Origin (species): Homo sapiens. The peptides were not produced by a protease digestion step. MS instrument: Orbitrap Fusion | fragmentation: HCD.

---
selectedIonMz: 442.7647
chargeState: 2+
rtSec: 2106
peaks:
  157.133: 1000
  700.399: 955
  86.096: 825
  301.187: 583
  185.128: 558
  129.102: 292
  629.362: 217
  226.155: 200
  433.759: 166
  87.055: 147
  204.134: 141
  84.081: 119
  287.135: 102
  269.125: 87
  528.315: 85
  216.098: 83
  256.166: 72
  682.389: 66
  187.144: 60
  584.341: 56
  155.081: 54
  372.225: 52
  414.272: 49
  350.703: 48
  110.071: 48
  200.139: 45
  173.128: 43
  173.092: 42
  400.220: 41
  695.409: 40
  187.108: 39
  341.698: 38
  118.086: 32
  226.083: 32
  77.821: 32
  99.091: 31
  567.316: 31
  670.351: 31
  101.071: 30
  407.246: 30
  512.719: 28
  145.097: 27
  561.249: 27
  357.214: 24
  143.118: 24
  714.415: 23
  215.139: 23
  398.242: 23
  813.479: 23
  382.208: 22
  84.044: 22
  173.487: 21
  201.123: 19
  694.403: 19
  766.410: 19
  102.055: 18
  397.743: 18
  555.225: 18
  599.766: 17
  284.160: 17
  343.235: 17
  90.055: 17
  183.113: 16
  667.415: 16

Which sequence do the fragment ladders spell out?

For precursor m/z 442.7647 and charge 2+: neutral mass 883.515 Da.

Series: y; read from: C-terminus; start: water plus a proton (19.018):
y2 204.134: +185.116 = tentatively G + K, order unknown
y3 301.187: +97.053 = P
y4 414.272: +113.085 = L/I
y5 528.315: +114.043 = N
y6 629.362: +101.047 = T
y7 700.399: +71.037 = A
y8 813.479: +113.080 = L/I
Going from the last y ion to the whole peptide (MH+): 71.04 = A

b ions, from the N-terminus, starting at a proton (1.007):
b2 185.128: +184.121 = tentatively A + L/I, order unknown
b3 256.166: +71.038 = A
b4 357.214: +101.048 = T
b6 584.341: +227.127 = tentatively A + R, or L/I + N, or Q + V, order unknown
Subtracting water and the last b ion from MH+: 282.17 = residues left unassigned

Combined: ALATNLP[gap 185.116]. These steps give only the mass of each gap. Read L as L or I.

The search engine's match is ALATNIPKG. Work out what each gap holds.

185.116 Da is KG, whose residues add up to 185.116.
The whole peptide comes to 883.513 Da, against 883.515 measured.

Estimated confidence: 0.99
Peak labels:
mz,ion
157.133,a2
700.399,y7
86.096,imm. L/I
301.187,y3
185.128,b2
629.362,y6
226.155,internal PK
433.759,precursor-H2O++
87.055,imm. N
204.134,y2
84.081,imm. K-NH3
287.135,internal ATN
269.125,internal ATN-H2O
528.315,y5
216.098,internal TN
256.166,b3
682.389,y7-H2O
584.341,b6
155.081,internal AT-H2O
414.272,y4
350.703,y7++
173.092,internal AT
400.220,internal LATN
187.108,y2-NH3
341.698,y7-H2O++
567.316,b6-NH3
407.246,y8++
145.097,internal AT-CO
357.214,b4
398.242,y8-H2O++
813.479,y8
284.160,y3-NH3